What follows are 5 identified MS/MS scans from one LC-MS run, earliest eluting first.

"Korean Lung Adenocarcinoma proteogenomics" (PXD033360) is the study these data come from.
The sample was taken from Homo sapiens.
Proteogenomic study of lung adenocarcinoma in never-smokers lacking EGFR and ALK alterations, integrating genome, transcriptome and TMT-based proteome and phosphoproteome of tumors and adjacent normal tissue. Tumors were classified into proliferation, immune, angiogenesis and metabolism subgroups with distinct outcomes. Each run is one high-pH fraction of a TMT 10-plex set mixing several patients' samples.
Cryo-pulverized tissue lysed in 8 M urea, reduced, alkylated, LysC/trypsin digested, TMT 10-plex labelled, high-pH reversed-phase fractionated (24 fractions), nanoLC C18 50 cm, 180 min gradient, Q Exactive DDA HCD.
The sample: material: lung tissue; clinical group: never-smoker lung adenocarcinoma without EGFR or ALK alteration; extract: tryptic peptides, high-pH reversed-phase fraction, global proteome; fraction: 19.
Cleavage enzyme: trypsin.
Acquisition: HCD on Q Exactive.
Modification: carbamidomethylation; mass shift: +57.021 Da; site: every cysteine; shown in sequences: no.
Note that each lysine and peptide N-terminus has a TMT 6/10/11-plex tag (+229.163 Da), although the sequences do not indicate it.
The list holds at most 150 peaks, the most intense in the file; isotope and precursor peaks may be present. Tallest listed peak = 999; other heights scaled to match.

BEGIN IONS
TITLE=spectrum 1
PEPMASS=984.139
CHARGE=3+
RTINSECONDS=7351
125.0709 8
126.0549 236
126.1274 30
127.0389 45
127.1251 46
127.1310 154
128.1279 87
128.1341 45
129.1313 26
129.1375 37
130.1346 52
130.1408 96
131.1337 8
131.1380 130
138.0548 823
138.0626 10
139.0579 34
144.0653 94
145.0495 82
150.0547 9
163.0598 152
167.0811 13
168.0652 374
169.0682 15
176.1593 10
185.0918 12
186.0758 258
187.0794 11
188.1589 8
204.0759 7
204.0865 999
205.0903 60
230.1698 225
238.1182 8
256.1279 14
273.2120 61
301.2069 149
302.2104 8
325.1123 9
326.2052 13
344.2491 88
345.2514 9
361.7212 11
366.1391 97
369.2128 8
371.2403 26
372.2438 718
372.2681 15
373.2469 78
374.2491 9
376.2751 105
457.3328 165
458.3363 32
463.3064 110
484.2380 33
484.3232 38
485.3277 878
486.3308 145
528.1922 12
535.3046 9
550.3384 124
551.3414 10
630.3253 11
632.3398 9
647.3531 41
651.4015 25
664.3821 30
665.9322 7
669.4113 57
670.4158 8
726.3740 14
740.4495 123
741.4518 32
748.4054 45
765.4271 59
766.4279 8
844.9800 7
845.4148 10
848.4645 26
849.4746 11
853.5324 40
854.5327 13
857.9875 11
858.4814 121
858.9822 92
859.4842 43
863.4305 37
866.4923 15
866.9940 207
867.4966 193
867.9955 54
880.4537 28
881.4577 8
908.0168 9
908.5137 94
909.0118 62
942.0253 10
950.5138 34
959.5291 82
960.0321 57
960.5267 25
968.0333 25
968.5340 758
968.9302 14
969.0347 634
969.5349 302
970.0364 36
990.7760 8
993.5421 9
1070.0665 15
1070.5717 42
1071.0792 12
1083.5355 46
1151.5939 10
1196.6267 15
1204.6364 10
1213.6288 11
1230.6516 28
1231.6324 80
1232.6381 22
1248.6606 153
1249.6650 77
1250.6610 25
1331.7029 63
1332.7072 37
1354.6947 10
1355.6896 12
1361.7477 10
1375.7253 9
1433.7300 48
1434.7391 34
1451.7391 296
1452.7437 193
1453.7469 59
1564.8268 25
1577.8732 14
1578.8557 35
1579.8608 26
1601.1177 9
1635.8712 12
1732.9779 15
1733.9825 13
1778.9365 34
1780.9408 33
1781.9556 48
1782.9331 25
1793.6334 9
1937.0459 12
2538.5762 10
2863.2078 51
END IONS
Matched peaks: y1 376.2751, y2 463.3064, y3 550.3384, y4 664.3821, y5 765.4271, y6 880.4537, y10 1248.6606, b1 301.2069, b2 372.2438, b3 485.3277, b5 669.4113, b6 740.4495, b7 853.5324, y4-NH3 647.3531, y5-NH3 748.4054, y6-NH3 863.4305, y10-H2O 1230.6516, y10-NH3 1231.6324, b5-H2O 651.4015, a1 273.2120, a2 344.2491, a3 457.3328, oxonium HexNAc fragment 138.0548, oxonium HexNAc fragment 144.0653, oxonium HexNAc-2H2O 168.0652, oxonium HexNAc-H2O 186.0758, oxonium HexNAc 204.0865, oxonium HexHexNAc 366.1391, oxonium Hex2HexNAc 528.1922, Y0^2 866.9940, Y1^2 968.5340, Y2^2 1070.0665, Y0 1732.9779, int(PS-H2O) 167.0811, int(PS) 185.0918, int(PSA-H2O) 238.1182, int(PSA) 256.1279, int(AIPS) 369.2128, int(PSALD) 484.2380, cleaved tag 230.1698, tag reporter 126.1274, tag reporter 127.1251, tag reporter 127.1310, tag reporter 128.1279, tag reporter 128.1341, tag reporter 129.1313, tag reporter 129.1375, tag reporter 130.1346, tag reporter 130.1408, tag reporter 131.1337, tag reporter 131.1380, oxonium HexNAc fragment 13C 139.0579, oxonium HexNAc-2H2O 13C 169.0682, oxonium HexNAc-H2O 13C 187.0794, oxonium HexNAc 13C 205.0903, b1 13C 302.2104, a2 13C 345.2514, b2 13C 373.2469, b2 13C2 374.2491, a3 13C 458.3363, b3 13C 486.3308, y3 13C 551.3414, b5 13C 670.4158, b6 13C 741.4518, y5 13C 766.4279, b7 13C 854.5327, Y0^2 13C 867.4966, Y0^2 13C2 867.9955, y6 13C 881.4577, Y1^2 13C 969.0347, Y1^2 13C2 969.5349, Y1^2 13C3 970.0364, Y2^2 13C 1070.5717, Y2^2 13C2 1071.0792, y10-NH3 13C 1232.6381, y10 13C 1249.6650, y10 13C2 1250.6610, Y0 13C 1733.9825
Likeliest peptide: AAIPSALDTN(+1216.42)SSK at M+1
Probability: 0.90
Calculated monoisotopic mass: 2948.4001 Da | Intensity explained: 78%

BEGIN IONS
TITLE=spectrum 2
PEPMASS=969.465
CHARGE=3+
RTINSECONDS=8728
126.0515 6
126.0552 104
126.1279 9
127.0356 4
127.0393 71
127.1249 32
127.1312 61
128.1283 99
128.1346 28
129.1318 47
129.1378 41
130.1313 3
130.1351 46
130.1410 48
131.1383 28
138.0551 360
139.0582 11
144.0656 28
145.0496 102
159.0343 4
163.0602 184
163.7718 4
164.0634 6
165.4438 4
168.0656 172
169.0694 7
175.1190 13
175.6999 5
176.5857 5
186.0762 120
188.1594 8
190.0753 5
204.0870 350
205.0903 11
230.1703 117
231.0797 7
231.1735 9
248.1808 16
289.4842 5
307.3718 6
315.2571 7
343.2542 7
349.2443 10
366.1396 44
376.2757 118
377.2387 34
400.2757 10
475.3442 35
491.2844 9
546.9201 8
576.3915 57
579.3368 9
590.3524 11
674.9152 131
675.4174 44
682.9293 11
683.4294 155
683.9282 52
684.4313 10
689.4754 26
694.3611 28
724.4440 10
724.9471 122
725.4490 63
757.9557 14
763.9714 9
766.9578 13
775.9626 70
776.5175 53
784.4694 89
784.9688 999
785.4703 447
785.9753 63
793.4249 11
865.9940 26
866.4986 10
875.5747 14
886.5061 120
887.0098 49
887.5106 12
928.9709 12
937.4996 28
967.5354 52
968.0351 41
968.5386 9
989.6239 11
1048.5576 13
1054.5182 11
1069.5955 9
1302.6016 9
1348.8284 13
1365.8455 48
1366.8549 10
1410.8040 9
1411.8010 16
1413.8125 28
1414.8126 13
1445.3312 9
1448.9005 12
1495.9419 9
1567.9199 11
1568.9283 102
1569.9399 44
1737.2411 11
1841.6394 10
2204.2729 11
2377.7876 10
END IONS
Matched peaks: y1 376.2757, y2 475.3442, y3 576.3915, y4 689.4754, y6 875.5747, y7 989.6239, b1 377.2387, b3 590.3524, oxonium HexNAc fragment 138.0551, oxonium HexNAc fragment 144.0656, oxonium HexNAc-2H2O 168.0656, oxonium HexNAc-H2O 186.0762, oxonium HexNAc 204.0870, oxonium HexHexNAc 366.1396, Y0^2 683.4294, Y1^2 784.9688, Y2^2 886.5061, Y3^2 967.5354, Y4^2 1048.5576, Y0 1365.8455, Y1 1568.9283, cleaved tag 230.1703, tag reporter 126.1279, tag reporter 127.1249, tag reporter 127.1312, tag reporter 128.1283, tag reporter 128.1346, tag reporter 129.1318, tag reporter 129.1378, tag reporter 130.1313, tag reporter 130.1351, tag reporter 130.1410, tag reporter 131.1383, oxonium HexNAc fragment 13C 139.0582, oxonium HexNAc-2H2O 13C 169.0694, oxonium HexNAc 13C 205.0903, cleaved tag 13C 231.1735, Y0^2 13C 683.9282, Y0^2 13C2 684.4313, Y1^2 13C 785.4703, Y1^2 13C2 785.9753, Y2^2 13C 887.0098, Y2^2 13C2 887.5106, Y3^2 13C 968.0351, Y3^2 13C2 968.5386, Y0 13C 1366.8549, Y1 13C 1569.9399
Likeliest peptide: FN(+1540.53)VSLTVK
Probability: 0.90
Calculated monoisotopic mass: 2905.3718 Da | Intensity explained: 73%

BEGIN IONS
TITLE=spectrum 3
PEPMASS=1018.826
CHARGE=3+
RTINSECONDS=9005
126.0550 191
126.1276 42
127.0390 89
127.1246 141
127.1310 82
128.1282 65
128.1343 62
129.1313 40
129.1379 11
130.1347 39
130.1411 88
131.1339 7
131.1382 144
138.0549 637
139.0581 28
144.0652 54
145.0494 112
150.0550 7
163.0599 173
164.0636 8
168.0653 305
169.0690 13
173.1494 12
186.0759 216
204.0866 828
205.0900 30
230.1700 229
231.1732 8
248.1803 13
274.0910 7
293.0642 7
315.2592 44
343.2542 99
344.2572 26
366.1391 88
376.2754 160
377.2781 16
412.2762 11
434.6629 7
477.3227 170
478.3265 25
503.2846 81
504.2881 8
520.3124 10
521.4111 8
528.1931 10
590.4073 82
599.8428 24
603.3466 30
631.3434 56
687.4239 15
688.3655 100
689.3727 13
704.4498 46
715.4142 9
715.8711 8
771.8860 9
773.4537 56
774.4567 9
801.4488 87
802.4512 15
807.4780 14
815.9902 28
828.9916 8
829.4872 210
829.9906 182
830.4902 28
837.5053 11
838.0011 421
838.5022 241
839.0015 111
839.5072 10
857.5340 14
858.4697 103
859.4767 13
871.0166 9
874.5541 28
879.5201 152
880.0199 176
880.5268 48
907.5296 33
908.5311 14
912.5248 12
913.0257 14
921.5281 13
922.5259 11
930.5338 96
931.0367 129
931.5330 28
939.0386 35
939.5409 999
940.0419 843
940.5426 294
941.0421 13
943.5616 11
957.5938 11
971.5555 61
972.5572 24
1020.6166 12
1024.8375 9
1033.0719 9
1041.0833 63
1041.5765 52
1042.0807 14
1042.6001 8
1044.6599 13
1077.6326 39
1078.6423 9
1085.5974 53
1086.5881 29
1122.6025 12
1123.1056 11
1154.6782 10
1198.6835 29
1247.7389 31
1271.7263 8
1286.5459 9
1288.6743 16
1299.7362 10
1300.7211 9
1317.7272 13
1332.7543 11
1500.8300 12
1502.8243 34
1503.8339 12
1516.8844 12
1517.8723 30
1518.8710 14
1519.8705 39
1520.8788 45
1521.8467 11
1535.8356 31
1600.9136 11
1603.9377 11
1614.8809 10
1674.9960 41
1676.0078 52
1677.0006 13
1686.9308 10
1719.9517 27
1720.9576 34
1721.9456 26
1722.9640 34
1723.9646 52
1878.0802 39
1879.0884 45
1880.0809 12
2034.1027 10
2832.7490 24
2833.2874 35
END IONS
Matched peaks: y1 376.2754, y2 477.3227, y3 590.4073, y4 704.4498, y6 874.5541, y8 1044.6599, y10 1332.7543, b1 343.2542, b2 503.2846, b3 631.3434, b4 688.3655, b5 801.4488, b6 858.4697, b7 971.5555, b8 1085.5974, b9 1198.6835, b10 1299.7362, y4-NH3 687.4239, y6-NH3 857.5340, a1 315.2592, a3 603.3466, a5 773.4537, a7 943.5616, a10 1271.7263, oxonium HexNAc fragment 138.0549, oxonium HexNAc fragment 144.0652, oxonium HexNAc-2H2O 168.0653, oxonium HexNAc-H2O 186.0759, oxonium HexNAc 204.0866, oxonium HexHexNAc 366.1391, Y0^2 838.0011, Y1^2 939.5409, Y2^2 1041.0833, Y0 1674.9960, Y1 1878.0802, cleaved tag 230.1700, tag reporter 126.1276, tag reporter 127.1246, tag reporter 127.1310, tag reporter 128.1282, tag reporter 128.1343, tag reporter 129.1313, tag reporter 129.1379, tag reporter 130.1347, tag reporter 130.1411, tag reporter 131.1339, tag reporter 131.1382, oxonium HexNAc fragment 13C 139.0581, oxonium HexNAc-2H2O 13C 169.0690, oxonium HexNAc 13C 205.0900, cleaved tag 13C 231.1732, b1 13C 344.2572, y1 13C 377.2781, y2 13C 478.3265, b2 13C 504.2881, b4 13C 689.3727, a5 13C 774.4567, b5 13C 802.4512, Y0^2 13C 838.5022, Y0^2 13C2 839.0015, Y0^2 13C3 839.5072, b6 13C 859.4767, Y1^2 13C 940.0419, Y1^2 13C2 940.5426, Y1^2 13C3 941.0421, b7 13C 972.5572, Y2^2 13C 1041.5765, Y2^2 13C2 1042.0807, Y0 13C 1676.0078, Y0 13C2 1677.0006, Y1 13C 1879.0884, Y1 13C2 1880.0809
Likeliest peptide: LCQGLGLN(+1378.48)LTK at M+1
Probability: 0.90
Calculated monoisotopic mass: 3052.4661 Da | Intensity explained: 74%

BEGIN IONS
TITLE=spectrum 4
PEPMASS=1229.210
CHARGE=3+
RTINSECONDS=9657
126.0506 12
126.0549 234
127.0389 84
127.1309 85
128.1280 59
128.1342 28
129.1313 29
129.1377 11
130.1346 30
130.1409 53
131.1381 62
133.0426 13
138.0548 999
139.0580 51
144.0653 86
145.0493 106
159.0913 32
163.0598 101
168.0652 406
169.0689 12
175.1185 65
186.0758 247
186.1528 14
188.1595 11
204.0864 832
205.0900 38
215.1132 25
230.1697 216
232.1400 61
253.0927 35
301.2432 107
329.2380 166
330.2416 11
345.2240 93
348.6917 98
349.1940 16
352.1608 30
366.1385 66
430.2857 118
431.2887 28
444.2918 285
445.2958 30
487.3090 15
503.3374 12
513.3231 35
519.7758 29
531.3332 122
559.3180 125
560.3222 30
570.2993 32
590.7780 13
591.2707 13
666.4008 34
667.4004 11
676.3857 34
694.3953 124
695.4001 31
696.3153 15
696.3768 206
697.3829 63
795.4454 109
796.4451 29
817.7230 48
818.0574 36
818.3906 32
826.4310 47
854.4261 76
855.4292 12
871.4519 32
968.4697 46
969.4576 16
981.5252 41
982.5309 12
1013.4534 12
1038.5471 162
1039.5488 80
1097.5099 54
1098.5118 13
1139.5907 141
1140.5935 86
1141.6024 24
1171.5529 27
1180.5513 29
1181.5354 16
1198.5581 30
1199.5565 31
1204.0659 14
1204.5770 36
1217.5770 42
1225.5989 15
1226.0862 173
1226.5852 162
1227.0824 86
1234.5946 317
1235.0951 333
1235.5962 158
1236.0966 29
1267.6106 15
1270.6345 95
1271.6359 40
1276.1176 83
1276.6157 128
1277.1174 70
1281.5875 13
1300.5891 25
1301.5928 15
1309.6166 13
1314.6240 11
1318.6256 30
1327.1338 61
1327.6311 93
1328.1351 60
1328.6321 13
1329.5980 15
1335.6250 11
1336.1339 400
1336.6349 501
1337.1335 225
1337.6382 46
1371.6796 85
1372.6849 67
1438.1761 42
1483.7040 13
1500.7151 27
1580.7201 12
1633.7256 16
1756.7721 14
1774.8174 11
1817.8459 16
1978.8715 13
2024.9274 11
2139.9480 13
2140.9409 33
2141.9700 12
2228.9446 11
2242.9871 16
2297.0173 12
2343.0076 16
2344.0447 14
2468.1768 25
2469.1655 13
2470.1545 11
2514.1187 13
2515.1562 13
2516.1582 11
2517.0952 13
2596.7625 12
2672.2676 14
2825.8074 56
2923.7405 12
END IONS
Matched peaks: y1 175.1185, y2 232.1400, y3 345.2240, y4 444.2918, y5 559.3180, y6 696.3768, y6^2 348.6917, y7 795.4454, y8 981.5252, y9 1038.5471, y9^2 519.7758, y10 1139.5907, y10^2 570.2993, y11 1270.6345, y12 1371.6796, y13 1500.7151, y18 2139.9480, b1 329.2380, b2 430.2857, b3 531.3332, b4 694.3953, b5 854.4261, b6 968.4697, b7 1097.5099, b8 1198.5581, b9 1329.5980, y2-NH3 215.1132, y13-NH3 1483.7040, y15-H2O 1756.7721, b3-H2O 513.3231, b4-H2O 676.3857, b8-H2O 1180.5513, b8-NH3 1181.5354, a1 301.2432, a3 503.3374, a4 666.4008, a5 826.4310, oxonium HexNAc fragment 138.0548, oxonium HexNAc fragment 144.0653, oxonium HexNAc-2H2O 168.0652, oxonium HexNAc-H2O 186.0758, oxonium HexNAc 204.0864, oxonium HexHexNAc 366.1385, Y0^2 1234.5946, Y1^2 1336.1339, Y0 2468.1768, int(HD) 253.0927, int(VHD) 352.1608, immonium C(cam) 133.0426, immonium W 159.0913, cleaved tag 230.1697, tag reporter 127.1309, tag reporter 128.1280, tag reporter 128.1342, tag reporter 129.1313, tag reporter 129.1377, tag reporter 130.1346, tag reporter 130.1409, tag reporter 131.1381, oxonium HexNAc fragment 13C 139.0580, oxonium HexNAc-2H2O 13C 169.0689, oxonium HexNAc 13C 205.0900, b1 13C 330.2416, y6^2 13C 349.1940, b2 13C 431.2887, y4 13C 445.2958, y5 13C 560.3222, a4 13C 667.4004, b4 13C 695.4001, y6 13C 697.3829, y7 13C 796.4451, b5 13C 855.4292, y8 13C 982.5309, y9 13C 1039.5488, b7 13C 1098.5118, y10 13C 1140.5935, y10 13C2 1141.6024, b8 13C 1199.5565, Y0^2 13C 1235.0951, Y0^2 13C2 1235.5962, Y0^2 13C3 1236.0966, y11 13C 1271.6359, Y1^2 13C 1336.6349, Y1^2 13C2 1337.1335, Y1^2 13C3 1337.6382, y12 13C 1372.6849, y18 13C 2140.9409, Y0 13C 2469.1655, Y0 13C2 2470.1545
Likeliest peptide: VTTYCN(+1216.42)ETMTGWVHDVLGR at M+1
Probability: 0.90
Calculated monoisotopic mass: 3683.6056 Da | Intensity explained: 79%

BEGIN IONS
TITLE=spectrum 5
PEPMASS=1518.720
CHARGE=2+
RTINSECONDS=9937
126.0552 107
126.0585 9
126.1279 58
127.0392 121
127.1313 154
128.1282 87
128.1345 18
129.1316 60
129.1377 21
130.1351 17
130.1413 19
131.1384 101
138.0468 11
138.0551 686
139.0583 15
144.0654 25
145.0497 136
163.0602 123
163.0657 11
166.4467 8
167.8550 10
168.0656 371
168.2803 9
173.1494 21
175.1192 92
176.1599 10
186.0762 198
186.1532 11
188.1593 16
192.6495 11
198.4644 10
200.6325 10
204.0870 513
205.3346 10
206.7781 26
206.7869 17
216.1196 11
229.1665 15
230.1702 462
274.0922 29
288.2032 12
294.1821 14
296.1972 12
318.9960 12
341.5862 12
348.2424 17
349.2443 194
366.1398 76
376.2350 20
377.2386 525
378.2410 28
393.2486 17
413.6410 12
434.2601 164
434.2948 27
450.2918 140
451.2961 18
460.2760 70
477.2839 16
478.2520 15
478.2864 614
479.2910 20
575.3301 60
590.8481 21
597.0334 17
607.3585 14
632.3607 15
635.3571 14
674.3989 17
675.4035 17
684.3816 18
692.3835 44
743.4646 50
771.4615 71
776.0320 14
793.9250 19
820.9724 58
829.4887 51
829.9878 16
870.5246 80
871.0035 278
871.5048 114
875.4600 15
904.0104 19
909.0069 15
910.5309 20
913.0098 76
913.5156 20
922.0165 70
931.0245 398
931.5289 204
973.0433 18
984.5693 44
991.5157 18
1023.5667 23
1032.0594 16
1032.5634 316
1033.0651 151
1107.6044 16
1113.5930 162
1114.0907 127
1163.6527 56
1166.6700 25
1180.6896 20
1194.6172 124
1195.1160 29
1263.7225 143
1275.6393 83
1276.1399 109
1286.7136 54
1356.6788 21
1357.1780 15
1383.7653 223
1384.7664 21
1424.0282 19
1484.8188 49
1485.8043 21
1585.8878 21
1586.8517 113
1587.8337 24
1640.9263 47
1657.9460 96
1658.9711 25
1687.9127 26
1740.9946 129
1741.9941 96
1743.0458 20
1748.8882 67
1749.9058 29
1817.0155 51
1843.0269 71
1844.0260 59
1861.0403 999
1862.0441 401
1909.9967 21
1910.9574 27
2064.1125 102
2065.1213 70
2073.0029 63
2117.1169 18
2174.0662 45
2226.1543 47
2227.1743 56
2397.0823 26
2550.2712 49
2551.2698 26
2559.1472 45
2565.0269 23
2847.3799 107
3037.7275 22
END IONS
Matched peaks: y1 175.1192, y5 674.3989, y10 1180.6896, y10^2 590.8481, b1 377.2386, b2 478.2864, b5 771.4615, b6 870.5246, b7 984.5693, y10-NH3 1163.6527, y11-H2O 1263.7225, y11-H2O^2 632.3607, b2-H2O 460.2760, b9-H2O 1166.6700, a1 349.2443, a2 450.2918, a5 743.4646, oxonium HexNAc fragment 138.0551, oxonium HexNAc fragment 144.0654, oxonium HexNAc-2H2O 168.0656, oxonium HexNAc-H2O 186.0762, oxonium HexNAc 204.0870, oxonium HexHexNAc 366.1398, Y0^2 829.4887, Y1^2 931.0245, Y2^2 1032.5634, Y3^2 1113.5930, Y4^2 1194.6172, Y5^2 1275.6393, Y0 1657.9460, Y1 1861.0403, Y2 2064.1125, Y3 2226.1543, Y5 2550.2712, int(PPV) 294.1821, int(PVV) 296.1972, int(PPVV) 393.2486, cleaved tag 230.1702, tag reporter 126.1279, tag reporter 127.1313, tag reporter 128.1282, tag reporter 128.1345, tag reporter 129.1316, tag reporter 129.1377, tag reporter 130.1351, tag reporter 130.1413, tag reporter 131.1384, oxonium HexNAc fragment 13C 139.0583, b1 13C 378.2410, a2 13C 451.2961, b2 13C 479.2910, Y0^2 13C 829.9878, Y1^2 13C 931.5289, Y2^2 13C 1033.0651, Y3^2 13C 1114.0907, Y4^2 13C 1195.1160, Y5^2 13C 1276.1399, Y1 13C 1862.0441, Y2 13C 2065.1213, Y3 13C 2227.1743, Y5 13C 2551.2698
Likeliest peptide: FTPPVVN(+1378.48)VTWLR
Probability: 0.90
Calculated monoisotopic mass: 3035.4311 Da | Intensity explained: 71%